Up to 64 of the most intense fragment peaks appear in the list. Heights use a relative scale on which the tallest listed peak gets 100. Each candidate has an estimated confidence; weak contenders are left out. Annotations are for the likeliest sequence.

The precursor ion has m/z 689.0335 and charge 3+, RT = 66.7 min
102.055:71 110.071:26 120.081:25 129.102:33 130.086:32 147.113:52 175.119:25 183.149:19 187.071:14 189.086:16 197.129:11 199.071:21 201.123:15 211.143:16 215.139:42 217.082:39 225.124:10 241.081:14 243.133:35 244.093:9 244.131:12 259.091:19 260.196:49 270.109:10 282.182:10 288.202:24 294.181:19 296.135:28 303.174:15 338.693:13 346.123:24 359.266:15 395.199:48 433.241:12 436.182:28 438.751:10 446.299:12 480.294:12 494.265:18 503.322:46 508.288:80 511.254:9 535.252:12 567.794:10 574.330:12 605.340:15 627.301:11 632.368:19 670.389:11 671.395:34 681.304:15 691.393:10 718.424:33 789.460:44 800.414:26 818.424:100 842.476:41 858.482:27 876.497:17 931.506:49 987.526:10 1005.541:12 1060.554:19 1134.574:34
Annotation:
- 147.113: y1
- 260.196: y2
- 359.266: y3
- 446.299: y4
- 503.322: y5
- 632.368: y6
- 818.424: y8
- 931.506: y9
- 1060.554: y10
- 296.135: b3
- 395.199: b4
- 508.288: b5
- 605.340: b6
- 303.174: b6(2+)
- 718.424: b7
- 789.460: b8
- 876.497: b9
- 438.751: b9(2+)
- 1005.541: b10
- 1134.574: b11
- 567.794: b11(2+)
- 129.102: y1-H2O
- 130.086: y1-NH3
- 215.139: y4-NH3(2+)
- 800.414: y8-H2O
- 858.482: b9-H2O
- 987.526: b10-H2O
- 494.265: b10-H2O(2+)
- 480.294: a5
- 183.149: LP-CO internal
- 187.071: EG internal
- 189.086: SE-CO internal
- 199.071: SE-H2O internal
- 211.143: LP internal
- 217.082: SE internal
- 225.124: EL-H2O internal
- 241.081: EE-H2O internal
- 243.133: EL internal
- 244.093: GEG internal
- 244.131: GSV internal
- 259.091: EE internal
- 282.182: PIA internal
- 346.123: SEE internal
- 627.301: PIASEE internal
- 102.055: imm. E
- 110.071: imm. H
First choice: GTHVLPIASEELEGEGSVLK (0.99)
Chemical formula: C90H149N23O32 | Calculated mass: 2064.0739 Da | Intensity explained: 80% | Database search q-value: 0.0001 | Source protein: Grainyhead-like protein 1 homolog (GRHL1, Q9NZI5) | Position in protein: 485-504 | Taxon: Homo sapiens

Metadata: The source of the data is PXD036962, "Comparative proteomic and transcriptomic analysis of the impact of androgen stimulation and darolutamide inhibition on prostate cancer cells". This one is from Homo sapiens. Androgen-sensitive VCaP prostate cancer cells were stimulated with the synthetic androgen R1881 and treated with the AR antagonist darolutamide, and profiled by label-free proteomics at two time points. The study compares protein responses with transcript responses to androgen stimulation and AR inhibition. Conditions of this sample: strain: VCaP; material: prostate cancer cell line. Proteolytic enzyme: trypsin. Recorded with HCD fragmentation (instrument: Q Exactive Plus).